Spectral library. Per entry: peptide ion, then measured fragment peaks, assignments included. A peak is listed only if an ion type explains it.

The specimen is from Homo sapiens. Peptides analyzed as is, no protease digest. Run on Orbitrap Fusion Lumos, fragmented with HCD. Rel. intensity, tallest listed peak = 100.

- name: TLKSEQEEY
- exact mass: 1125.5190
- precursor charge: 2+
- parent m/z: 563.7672
       No.        m/z intensidad asignación
===========================================
         1    136.076       42.2 immonium Y
         2    182.081       94.3         y1
         3    187.144      100.0         a2
         4    215.139       25.3         b2
         5    241.082       11.4 internal-EE-H2O
         6    258.109        8.4 internal-EQ
         7    259.092       11.2 internal-EE
         8    293.113       55.6     y2-H2O
         9    311.123        4.8         y2
        10    344.187        6.7      b6^2+
        11    345.139        6.4 internal-SEQ
        12    387.151        6.8 internal-EQE
        13    408.709        8.0      b7^2+
        14    448.184        8.4  y7-NH3^2+
        15    473.234        8.0      b8^2+
        16    474.182       11.5 internal-SEQE
        17    541.302        7.6     b5-H2O
        18    559.309       11.0         b5
        19    669.356        6.8     b6-H2O
        20    670.344        8.4     b6-NH3
        21    687.368       25.7         b6
        22    788.414        6.1         a7
        23    798.398       10.6     b7-H2O
        24    799.390       11.8     b7-NH3
        25    816.410       50.2         b7
        26    894.382        9.9     y7-H2O
        27    895.373        7.3     y7-NH3
        28    912.394       54.8         y7
        29    927.445       10.3     b8-H2O
        30    945.453       41.3         b8
Match probability: 0.99

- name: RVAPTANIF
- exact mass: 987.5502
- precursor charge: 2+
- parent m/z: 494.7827
       No.        m/z intensidad asignación
===========================================
         1    120.081       12.5 immonium F
         2    143.118        1.5 internal-VA-CO
         3    166.086       13.6         y1
         4    171.113        1.3 internal-VA
         5    186.087        5.0 internal-AN
         6    200.139        2.8 internal-NI-CO
         7    228.134        2.8 internal-NI
         8    279.170        4.1         y2
         9    289.674        8.2  b6-H2O^2+
        10    327.214        6.4         b3
        11    346.695        3.8  b7-H2O^2+
        12    384.188        1.8 internal-PTAN
        13    412.243        3.4      b8^2+
        14    507.304        6.7     b5-H2O
        15    525.314       13.1         b5
        16    568.357        2.0         a6
        17    596.352       19.8         b6
        18    682.399        8.2         a7
        19    693.369        2.8     b7-NH3
        20    710.395      100.0         b7
        21    795.484       16.6         a8
        22    806.452        1.2     b8-NH3
        23    823.479       10.7         b8
Match probability: 0.99

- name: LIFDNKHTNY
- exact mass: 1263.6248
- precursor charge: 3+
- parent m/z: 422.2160
       No.        m/z intensidad asignación
===========================================
         1    110.071       12.0 immonium H
         2    120.081       62.0 immonium F
         3    136.076      100.0 immonium Y
         4    182.081       16.7         y1
         5    199.180       57.3         a2
         6    227.176        7.4         b2
         7    279.098       13.7     y2-NH3
         8    296.124        8.6         y2
         9    388.688        5.8      y6^2+
        10    446.201        4.8      y7^2+
        11    510.730        4.3  y8-H2O^2+
        12    511.227        5.2  y8-NH3^2+
        13    516.220        7.3     y4-H2O
        14    519.735       16.2      y8^2+
        15    534.231       11.6         y4
        16    776.370        7.8         y6
        17    873.386        4.8     y7-H2O
        18    874.371        7.0     y7-NH3
        19    891.397       13.6         y7
        20   1021.438        4.3     y8-NH3
        21   1038.464        4.7         y8
Match probability: 0.99

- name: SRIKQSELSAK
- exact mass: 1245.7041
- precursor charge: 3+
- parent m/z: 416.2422
       No.        m/z intensidad asignación
===========================================
         1    129.102      100.0     y1-H2O
         2    130.086       45.9     y1-NH3
         3    147.113       43.4         y1
         4    189.087        6.9 internal-SE-CO
         5    199.071        6.0 internal-SE-H2O
         6    200.139        8.1     y2-H2O
         7    201.123        6.6     y2-NH3
         8    217.082       17.2 internal-SE
         9    218.150       26.9         y2
        10    227.114       36.9     b2-NH3
        11    242.186        6.0 internal-IK
        12    244.140       53.1         b2
        13    298.187       32.2  b5-H2O^2+
        14    298.677       17.5  b5-NH3^2+
        15    305.182       53.2         y3
        16    307.193       36.6      b5^2+
        17    312.156        6.2 internal-SEL-H2O
        18    329.230       17.0         a3
        19    330.166        9.9 internal-SEL
        20    340.198        4.7     b3-NH3
        21    350.709        9.4      b6^2+
        22    357.224       36.7         b3
        23    372.699       16.4  y7-H2O^2+
        24    400.256        4.9     y4-H2O
        25    406.224        5.9  b7-H2O^2+
        26    410.239       18.8 precursor-H2O^3+
        27    410.568       43.4 precursor-NH3^3+
        28    418.266       47.2         y4
        29    463.260        7.4  b8-NH3^2+
        30    471.773        7.2      b8^2+
        31    485.319       73.4         b4
        32    506.282        7.5  b9-H2O^2+
        33    515.289        6.5      b9^2+
        34    529.298        8.8     y5-H2O
        35    547.309       18.0         y5
        36    550.808       10.3     b10^2+
        37    595.367        5.2     b5-H2O
        38    596.351        7.4     b5-NH3
        39    613.378       18.5         b5
        40    616.332       11.0     y6-H2O
        41    634.341       66.4         y6
        42    745.374       15.3     y7-NH3
        43    762.399        9.6         y7
        44    829.453       11.3         b7
Match probability: 0.99

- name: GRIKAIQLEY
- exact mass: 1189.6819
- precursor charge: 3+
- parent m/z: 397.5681
       No.        m/z intensidad asignación
===========================================
         1    136.076      100.0 immonium Y
         2    182.081       69.8         y1
         3    197.103        3.6     b2-NH3
         4    214.130        6.0         b2
         5    254.671        4.2  b5-H2O^2+
         6    263.677        3.5      b5^2+
         7    293.113       11.4     y2-H2O
         8    299.219        3.4         a3
         9    320.218       10.2      b6^2+
        10    327.213        4.0         b3
        11    375.242       10.8  b7-H2O^2+
        12    375.735       10.0  b7-NH3^2+
        13    384.248        6.1      b7^2+
        14    431.785        4.4  b8-H2O^2+
        15    440.791        3.4      b8^2+
        16    455.309        8.2         b4
        17    526.346       12.9         b5
        18    611.434       12.4         a6
        19    639.431       14.3         b6
        20    750.463       19.2     b7-NH3
        21    767.488       14.3         b7
Match probability: 0.99

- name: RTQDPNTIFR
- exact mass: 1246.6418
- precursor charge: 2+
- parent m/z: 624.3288
       No.        m/z intensidad asignación
===========================================
         1    120.081        4.3 immonium F
         2    157.108        3.7     y1-H2O
         3    175.119       10.8         y1
         4    213.086        2.7 internal-DP
         5    230.113       10.4 internal-TQ
         6    305.161        5.8     y2-NH3
         7    407.196        3.0      b7^2+
         8    484.215        8.9     b4-NH3
         9    501.241       78.2         b4
        10    615.323        8.4 precursor-H2O^2+
        11    615.816       38.7 precursor-NH3^2+
        12    712.339        2.8         b6
        13    747.415      100.0         y6
        14    795.378        2.6     b7-H2O
        15    862.447        2.2         y7
        16    926.472        6.3         b8
        17    990.500        5.7         y8
        18   1045.544        3.3         a9
        19   1073.538        7.3         b9
        20   1091.546        7.0         y9
Match probability: 0.99